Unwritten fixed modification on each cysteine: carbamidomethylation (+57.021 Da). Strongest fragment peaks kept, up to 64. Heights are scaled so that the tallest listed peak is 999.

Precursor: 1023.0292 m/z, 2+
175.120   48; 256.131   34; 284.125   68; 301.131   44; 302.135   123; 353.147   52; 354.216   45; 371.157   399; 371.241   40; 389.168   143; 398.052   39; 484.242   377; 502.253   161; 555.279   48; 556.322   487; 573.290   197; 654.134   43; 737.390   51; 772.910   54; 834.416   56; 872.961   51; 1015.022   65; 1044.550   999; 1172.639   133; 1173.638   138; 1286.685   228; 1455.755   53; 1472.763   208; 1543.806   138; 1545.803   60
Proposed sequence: [+27.9949]-SSVSLAWNKPIYDGGAPVR (confidence 85%)
Modifications: formylation on the N-terminus
Molecular formula: C92H141N25O28
Calculated mass: 2044.0378 Da
Intensity explained: 89%
Bonds covered: 11 of 18
Source protein: Titin (Ttn, A2ASS6)
Residues: 26806-26824
Protein's organism: Mus musculus
Peak labels:
175.120   48 = y1; 256.131   34 = ?; 284.125   68 = b3-H2O; 301.131   44 = int(WN); 302.135   123 = b3; 353.147   52 = ?; 354.216   45 = y3-NH3; 371.157   399 = b4-H2O; 371.241   40 = y3; 389.168   143 = b4; 398.052   39 = ?; 484.242   377 = b5-H2O; 502.253   161 = b5; 555.279   48 = b6-H2O; 556.322   487 = y6; 573.290   197 = b6; 654.134   43 = ?; 737.390   51 = ?; 772.910   54 = ?; 834.416   56 = y8; 872.961   51 = ?; 1015.022   65 = ?; 1044.550   999 = y10; 1172.639   133 = y11; 1173.638   138 = y11 13C; 1286.685   228 = y12; 1455.755   53 = ?; 1472.763   208 = y13; 1543.806   138 = y14; 1545.803   60 = ?

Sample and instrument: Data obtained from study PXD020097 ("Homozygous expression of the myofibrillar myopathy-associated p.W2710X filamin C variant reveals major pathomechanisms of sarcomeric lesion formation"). Sample: Mus musculus. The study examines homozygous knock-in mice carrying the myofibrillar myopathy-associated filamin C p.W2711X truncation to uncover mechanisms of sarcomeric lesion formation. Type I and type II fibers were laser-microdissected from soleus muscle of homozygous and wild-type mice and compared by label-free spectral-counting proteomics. Sample details: material: soleus muscle fiber sarcoplasm, laser-microdissected; extract: tryptic digest. Proteolytic enzyme: trypsin. Instrument of acquisition: Q Exactive.